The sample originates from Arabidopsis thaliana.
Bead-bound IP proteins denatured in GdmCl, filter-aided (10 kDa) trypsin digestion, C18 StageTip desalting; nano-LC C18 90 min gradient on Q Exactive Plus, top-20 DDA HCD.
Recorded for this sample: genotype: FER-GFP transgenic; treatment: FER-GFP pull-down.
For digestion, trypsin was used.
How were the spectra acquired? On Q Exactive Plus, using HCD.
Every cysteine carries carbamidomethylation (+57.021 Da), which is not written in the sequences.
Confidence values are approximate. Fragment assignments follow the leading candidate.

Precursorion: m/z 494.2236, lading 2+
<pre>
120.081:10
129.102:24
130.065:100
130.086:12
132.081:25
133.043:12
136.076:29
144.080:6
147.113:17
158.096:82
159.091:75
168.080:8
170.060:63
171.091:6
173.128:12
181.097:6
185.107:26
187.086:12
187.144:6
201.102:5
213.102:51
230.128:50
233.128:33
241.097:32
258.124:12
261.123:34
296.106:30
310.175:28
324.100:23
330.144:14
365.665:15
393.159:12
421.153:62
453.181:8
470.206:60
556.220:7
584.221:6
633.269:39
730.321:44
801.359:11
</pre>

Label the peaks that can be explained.
129.102 = y1-H2O, 130.086 = y1-NH3, 133.043 = imm(C(cam)), 136.076 = imm(Y), 147.113 = y1, 159.091 = imm(W), 230.128 = a2, 258.124 = b2, 310.175 = y2, 365.665 = y5++, 421.153 = internal PYC, 453.181 = y3-NH3, 470.206 = y3, 584.221 = internal PYCY, 633.269 = y4, 730.321 = y5, 801.359 = y6

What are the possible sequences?
- WAPYCYK (confidence 99%)

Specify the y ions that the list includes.
y1, y2, y3, y4, y5 and y6.